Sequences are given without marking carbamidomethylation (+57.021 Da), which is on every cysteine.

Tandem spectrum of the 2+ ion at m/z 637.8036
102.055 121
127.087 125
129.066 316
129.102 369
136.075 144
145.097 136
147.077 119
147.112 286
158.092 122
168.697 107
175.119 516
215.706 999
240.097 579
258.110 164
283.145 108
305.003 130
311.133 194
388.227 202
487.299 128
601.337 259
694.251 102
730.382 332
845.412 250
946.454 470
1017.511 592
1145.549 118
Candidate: EQATDENVNVR, high, 99%
Chemical formula: C50H83N17O22
Monoisotopic mass: 1273.5899 Da
Matched intensity: 58%
What each peak is: 175.119 [y1], 388.227 [y3], 487.299 [y4], 601.337 [y5], 730.382 [y6], 845.412 [y7], 946.454 [y8], 1017.511 [y9], 1145.549 [y10], 258.110 [b2], 158.092 [y1-NH3], 240.097 [b2-H2O], 311.133 [b3-H2O], 102.055 [a1]

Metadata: The protease used was trypsin. Data were collected with HCD fragmentation on Q Exactive HF-X.